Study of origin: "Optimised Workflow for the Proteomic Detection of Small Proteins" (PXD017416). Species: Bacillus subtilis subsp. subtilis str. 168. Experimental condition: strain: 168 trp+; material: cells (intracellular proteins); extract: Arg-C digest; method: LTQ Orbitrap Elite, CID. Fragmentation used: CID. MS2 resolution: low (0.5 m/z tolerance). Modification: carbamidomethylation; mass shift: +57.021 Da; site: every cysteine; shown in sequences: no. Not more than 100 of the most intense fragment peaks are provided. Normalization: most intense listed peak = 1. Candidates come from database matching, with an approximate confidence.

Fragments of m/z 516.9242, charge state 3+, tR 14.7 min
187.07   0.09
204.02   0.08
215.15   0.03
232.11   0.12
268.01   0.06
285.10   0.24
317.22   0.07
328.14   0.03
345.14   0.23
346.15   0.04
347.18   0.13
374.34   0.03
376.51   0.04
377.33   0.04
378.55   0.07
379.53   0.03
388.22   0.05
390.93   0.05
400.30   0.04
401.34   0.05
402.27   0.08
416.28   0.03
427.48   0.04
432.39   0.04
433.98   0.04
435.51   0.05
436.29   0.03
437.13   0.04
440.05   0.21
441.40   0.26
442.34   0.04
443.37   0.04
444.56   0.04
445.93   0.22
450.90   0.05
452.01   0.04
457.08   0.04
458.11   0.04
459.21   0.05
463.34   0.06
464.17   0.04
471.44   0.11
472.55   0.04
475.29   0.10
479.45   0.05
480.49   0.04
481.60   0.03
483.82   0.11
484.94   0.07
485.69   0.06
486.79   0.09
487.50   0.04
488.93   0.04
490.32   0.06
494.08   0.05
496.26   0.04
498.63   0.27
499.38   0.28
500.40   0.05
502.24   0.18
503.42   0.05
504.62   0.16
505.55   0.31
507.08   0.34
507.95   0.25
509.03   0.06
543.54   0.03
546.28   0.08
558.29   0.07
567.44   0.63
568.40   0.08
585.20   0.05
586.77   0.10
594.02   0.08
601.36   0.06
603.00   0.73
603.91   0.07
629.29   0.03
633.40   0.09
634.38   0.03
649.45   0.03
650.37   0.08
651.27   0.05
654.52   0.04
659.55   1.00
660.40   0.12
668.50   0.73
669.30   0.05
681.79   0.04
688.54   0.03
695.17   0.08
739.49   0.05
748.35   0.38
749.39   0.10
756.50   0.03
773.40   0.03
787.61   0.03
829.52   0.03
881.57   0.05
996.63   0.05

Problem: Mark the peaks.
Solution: b2 (232.11), b3 (345.14), y3 (347.18), b4 (416.28), y12 3+ (440.05), y8 2+ (441.40), y4 (475.29), y9 2+ (498.63), b9 2+ (502.24), y5 (546.28), y10 2+ (567.44), y11-H2O 2+ (594.02), y11 2+ (603.00), y6 (633.40), y6 isotope (634.38), y12-H2O 2+ or b6-H2O (650.37), y12 2+ (659.55), y13 2+ (695.17), y8 (881.57)

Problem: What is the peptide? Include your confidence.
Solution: CALAHDTFSAKATR
Confidence in the match: very strong
Close rivals: none in contention

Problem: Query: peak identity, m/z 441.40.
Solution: That's y8 2+ at m/z 441.40, in other words the last 8 residues (TFSAKATR), charge 2+.

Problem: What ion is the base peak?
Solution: The ion at m/z 659.55 is y12 2+, corresponding to the last 12 residues (LAHDTFSAKATR), charge 2+.

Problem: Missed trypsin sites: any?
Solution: 1: after K11.

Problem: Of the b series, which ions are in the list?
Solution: b2, b3, b4 and b9.